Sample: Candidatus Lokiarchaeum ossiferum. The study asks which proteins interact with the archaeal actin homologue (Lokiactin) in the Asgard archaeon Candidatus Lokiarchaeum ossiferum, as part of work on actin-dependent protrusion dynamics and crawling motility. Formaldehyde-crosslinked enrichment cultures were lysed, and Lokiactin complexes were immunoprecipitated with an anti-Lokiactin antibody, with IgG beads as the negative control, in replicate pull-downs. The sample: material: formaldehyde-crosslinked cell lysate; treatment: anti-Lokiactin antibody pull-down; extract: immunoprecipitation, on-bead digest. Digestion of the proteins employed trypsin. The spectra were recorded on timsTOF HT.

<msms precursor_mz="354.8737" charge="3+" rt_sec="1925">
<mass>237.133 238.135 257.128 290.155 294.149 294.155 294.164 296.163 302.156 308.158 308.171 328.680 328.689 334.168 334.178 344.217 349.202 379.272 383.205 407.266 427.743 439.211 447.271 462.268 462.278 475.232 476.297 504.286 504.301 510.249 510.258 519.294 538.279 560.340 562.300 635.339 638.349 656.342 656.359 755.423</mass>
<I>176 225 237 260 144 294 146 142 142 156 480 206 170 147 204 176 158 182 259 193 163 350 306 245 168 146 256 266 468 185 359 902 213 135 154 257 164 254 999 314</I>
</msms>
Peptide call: PLPVHGIMAK
Estimated confidence: 0.40
Next best: anything else - 0.60
Observed mass: 1061.599 Da
Ions assigned: 462.278 y_4+; 519.294 y_5+; 656.359 y_6+; 328.680 y_6++; 755.423 y_7+; 407.266 b_4+; 379.272 a_4+; 349.202 precursor-NH3+++; 294.155 int. VHG; 302.156 int. GIM; 308.171 int. HGI; 439.211 int. HGIM; 447.271 int. LPVH